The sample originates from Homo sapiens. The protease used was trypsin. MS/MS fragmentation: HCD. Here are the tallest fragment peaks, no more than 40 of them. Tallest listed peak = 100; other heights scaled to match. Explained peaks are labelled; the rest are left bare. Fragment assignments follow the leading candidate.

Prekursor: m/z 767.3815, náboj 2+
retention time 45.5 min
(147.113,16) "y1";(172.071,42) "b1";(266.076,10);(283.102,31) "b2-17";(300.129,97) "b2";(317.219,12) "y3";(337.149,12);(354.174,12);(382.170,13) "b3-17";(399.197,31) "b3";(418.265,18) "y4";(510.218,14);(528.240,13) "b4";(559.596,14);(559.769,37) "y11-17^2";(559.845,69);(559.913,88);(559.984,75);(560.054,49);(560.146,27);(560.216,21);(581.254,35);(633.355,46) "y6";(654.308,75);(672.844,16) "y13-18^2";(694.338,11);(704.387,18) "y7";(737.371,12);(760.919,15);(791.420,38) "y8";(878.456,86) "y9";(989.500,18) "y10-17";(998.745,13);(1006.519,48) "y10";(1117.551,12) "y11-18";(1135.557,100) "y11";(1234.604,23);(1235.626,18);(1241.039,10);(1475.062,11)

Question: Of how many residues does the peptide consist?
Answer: Residue count: 14.

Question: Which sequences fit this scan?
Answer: [+43.0058]-QQVEQSSASQTGIK
ID confidence: 0.99

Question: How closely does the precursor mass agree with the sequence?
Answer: With a calculated m/z of 767.3788, the error comes to +3.5 ppm.

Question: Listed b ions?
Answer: b1, b2, b3 and b4.